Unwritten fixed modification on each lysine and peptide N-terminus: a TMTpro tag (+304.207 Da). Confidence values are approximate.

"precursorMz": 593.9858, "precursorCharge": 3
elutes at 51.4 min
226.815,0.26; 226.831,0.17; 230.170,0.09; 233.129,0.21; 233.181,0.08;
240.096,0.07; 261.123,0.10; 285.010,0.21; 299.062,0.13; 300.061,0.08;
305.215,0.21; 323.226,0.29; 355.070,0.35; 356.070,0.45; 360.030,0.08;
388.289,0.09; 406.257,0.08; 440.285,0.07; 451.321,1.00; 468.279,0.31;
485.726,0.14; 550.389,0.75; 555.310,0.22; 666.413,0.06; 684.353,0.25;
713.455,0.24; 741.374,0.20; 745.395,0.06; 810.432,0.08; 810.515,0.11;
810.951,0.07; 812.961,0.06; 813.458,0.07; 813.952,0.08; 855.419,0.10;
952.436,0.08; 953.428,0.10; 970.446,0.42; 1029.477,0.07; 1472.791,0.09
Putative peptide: YSEGNDPYVK
Probability correct: 0.99
Other candidates: none close
Calculated mass: 1778.9336 Da; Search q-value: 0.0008
Matched peaks: y1 (451.321), y2 (550.389), y3 (713.455), b1 (468.279), b2 (555.310), b3 (684.353), b4 (741.374), b5 (855.419), b6 (970.446), b6-H2O (952.436), b6-NH3 (953.428), a1 (440.285), internal-PY-CO (233.129), internal-PY (261.123), whole tag (305.215)

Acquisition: Digestion protease: trypsin. Analysis was carried out on Orbitrap Fusion Lumos.